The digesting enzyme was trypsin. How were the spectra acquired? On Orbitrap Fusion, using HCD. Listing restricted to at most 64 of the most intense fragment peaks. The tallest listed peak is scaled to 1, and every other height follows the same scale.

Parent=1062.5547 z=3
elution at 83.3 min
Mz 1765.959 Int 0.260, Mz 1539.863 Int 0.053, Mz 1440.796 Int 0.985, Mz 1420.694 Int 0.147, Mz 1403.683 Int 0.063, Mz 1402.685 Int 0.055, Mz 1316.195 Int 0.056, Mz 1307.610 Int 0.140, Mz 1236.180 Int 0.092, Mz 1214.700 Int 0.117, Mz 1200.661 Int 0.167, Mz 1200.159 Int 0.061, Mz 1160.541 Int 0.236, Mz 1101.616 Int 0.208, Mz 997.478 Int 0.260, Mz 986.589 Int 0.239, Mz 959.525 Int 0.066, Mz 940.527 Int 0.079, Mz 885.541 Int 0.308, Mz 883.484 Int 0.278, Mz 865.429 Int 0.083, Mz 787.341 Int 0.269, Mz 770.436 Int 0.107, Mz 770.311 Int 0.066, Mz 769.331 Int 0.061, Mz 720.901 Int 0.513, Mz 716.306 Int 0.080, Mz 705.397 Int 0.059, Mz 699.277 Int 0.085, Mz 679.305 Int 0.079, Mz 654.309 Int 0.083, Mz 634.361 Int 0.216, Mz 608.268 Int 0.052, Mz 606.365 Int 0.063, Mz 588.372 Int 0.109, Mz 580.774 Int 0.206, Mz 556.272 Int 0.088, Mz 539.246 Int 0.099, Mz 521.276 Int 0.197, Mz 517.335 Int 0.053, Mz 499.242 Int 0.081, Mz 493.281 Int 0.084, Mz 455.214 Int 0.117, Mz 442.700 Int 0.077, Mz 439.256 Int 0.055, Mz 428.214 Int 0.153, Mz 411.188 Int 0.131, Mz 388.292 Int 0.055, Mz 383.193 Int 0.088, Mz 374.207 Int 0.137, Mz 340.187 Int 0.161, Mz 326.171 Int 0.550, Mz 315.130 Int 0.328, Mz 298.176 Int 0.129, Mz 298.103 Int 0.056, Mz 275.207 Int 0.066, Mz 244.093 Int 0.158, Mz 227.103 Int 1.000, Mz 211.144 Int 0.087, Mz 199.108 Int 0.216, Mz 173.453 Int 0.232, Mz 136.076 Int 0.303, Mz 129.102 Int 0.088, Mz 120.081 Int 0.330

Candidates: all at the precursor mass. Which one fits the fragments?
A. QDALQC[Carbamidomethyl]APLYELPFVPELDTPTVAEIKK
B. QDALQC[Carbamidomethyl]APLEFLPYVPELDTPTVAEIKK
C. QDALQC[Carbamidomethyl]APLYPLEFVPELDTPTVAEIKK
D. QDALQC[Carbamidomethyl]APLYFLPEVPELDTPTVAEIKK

D, peptide QDALQC[Carbamidomethyl]APLYFLPEVPELDTPTVAEIKK. Match counts for b and y ions: 22 for A, 20 for B, 21 for C and 25 for D.

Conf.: firm
Ion assignments: 275.207 y2; 388.292 y3; 517.335 y4; 588.372 y5; 885.541 y8; 986.589 y9; 1101.616 y10; 1214.700 y11; 1440.796 y13; 720.901 y13++; 1539.863 y14; 770.436 y14++; 1765.959 y16; 883.484 y16++; 1200.159 y21++; 244.093 b2; 315.130 b3; 428.214 b4; 556.272 b5; 716.306 b6; 787.341 b7; 997.478 b9; 1160.541 b10; 1307.610 b11; 1420.694 b12; 129.102 y1-H2O; 298.103 b3-NH3; 411.188 b4-NH3; 539.246 b5-NH3; 699.277 b6-NH3; 769.331 b7-H2O; 770.311 b7-NH3; 1402.685 b12-H2O; 199.108 internal-TP; 211.144 internal-PL; 227.103 internal-PE; 298.176 internal-PTV; 326.171 internal-PEV; 340.187 internal-LPE; 374.207 internal-PLY; 439.256 internal-LPEV; 455.214 internal-EVPE; 521.276 internal-PLYF; 634.361 internal-PLYFL; 120.081 F immonium; 136.076 Y immonium; 1200.661 y21++ isotope; 1403.683 b12-H2O isotope